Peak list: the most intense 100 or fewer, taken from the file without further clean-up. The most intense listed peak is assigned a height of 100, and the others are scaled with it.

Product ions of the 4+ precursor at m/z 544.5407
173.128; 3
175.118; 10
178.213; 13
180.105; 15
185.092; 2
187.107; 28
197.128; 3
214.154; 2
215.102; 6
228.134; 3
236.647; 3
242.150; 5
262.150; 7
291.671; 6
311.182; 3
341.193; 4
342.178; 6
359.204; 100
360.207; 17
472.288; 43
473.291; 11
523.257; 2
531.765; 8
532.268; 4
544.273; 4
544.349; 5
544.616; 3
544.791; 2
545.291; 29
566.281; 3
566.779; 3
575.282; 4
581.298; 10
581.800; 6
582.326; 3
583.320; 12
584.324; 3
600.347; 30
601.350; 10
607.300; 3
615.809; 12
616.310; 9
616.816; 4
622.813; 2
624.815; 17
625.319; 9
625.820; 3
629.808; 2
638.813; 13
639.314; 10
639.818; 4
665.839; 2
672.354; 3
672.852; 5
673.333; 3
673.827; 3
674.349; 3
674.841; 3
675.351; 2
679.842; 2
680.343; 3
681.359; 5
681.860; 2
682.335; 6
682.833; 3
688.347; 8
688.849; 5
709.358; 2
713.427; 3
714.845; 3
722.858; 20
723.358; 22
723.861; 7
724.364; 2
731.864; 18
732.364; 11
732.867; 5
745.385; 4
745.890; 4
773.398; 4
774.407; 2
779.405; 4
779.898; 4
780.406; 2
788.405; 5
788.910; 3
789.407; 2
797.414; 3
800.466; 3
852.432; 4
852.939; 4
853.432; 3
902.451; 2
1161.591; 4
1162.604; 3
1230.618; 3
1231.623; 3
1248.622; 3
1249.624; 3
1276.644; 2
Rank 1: DVPDHKELNLDVSIQLPSR, low; or DVPDHKELNLDVSLQLPSR, low
Assigned peaks (first sequence):
175.118: y1
262.150: y2
359.204: y3
180.105: y3(2+)
472.288: y4
236.647: y4(2+)
600.347: y5
713.427: y6
800.466: y7
215.102: b2
1161.591: b10
581.298: b10(2+)
638.813: b11(2+)
688.347: b12(2+)
731.864: b13(2+)
788.405: b14(2+)
852.432: b15(2+)
341.193: y3-H2O
342.178: y3-NH3
228.134: y4-NH3(2+)
582.326: y5-H2O
583.320: y5-NH3
291.671: y5-H2O(2+)
629.808: b11-H2O(2+)
679.842: b12-NH3(2+)
722.858: b13-H2O(2+)
723.358: b13-NH3(2+)
779.405: b14-H2O(2+)
187.107: a2
185.092: PS internal
197.128: VP internal
214.154: IQ-CO internal
242.150: IQ internal
360.207: y3 M+1
473.291: y4 M+1
581.800: b10(2+) M+1
584.324: y5-NH3 M+1
601.350: y5 M+1
639.314: b11(2+) M+1
639.818: b11(2+) M+2
680.343: b12-NH3(2+) M+1
688.849: b12(2+) M+1
723.861: b13-NH3(2+) M+1
724.364: b13-NH3(2+) M+2
732.364: b13(2+) M+1
732.867: b13(2+) M+2
788.910: b14(2+) M+1
789.407: b14(2+) M+2
852.939: b15(2+) M+1
1162.604: b10 M+1

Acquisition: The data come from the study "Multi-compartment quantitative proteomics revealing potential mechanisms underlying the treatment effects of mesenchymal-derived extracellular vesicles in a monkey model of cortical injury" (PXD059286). The material is from Macaca mulatta. Experimental condition: material: depleted plasma; health: cortical injury of primary motor cortex; time: 14 days after injury (before second infusion). Digested with trypsin. Mass spectrometer: Orbitrap Fusion Lumos. Fragmentation method: HCD.